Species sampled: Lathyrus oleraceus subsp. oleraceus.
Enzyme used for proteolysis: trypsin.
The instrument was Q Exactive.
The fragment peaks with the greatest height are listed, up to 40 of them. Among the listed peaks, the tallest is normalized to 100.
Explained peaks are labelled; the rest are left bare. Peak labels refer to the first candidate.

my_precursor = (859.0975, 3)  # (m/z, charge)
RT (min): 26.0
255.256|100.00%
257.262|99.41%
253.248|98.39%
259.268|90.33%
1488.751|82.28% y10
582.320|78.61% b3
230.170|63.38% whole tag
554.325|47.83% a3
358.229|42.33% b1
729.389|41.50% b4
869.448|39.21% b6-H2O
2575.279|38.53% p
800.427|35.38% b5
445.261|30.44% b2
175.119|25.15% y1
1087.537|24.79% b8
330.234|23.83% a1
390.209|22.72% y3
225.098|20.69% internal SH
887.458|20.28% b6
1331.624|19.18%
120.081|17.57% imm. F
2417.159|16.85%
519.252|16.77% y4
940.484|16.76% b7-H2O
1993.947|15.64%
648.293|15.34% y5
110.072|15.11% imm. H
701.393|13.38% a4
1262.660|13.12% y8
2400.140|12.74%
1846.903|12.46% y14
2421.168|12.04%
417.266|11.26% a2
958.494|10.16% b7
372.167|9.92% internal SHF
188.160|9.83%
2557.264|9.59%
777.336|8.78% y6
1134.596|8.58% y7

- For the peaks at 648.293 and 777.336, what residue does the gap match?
  Peak-to-peak difference 129.043; matches glutamate (E), residue mass 129.043.

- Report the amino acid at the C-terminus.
  R = arginine.

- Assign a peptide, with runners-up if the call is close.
  (+229.16)-QSHFASAEPEQK(+229.16)EEESQR
Est. probability: 0.99
Could also be: nothing close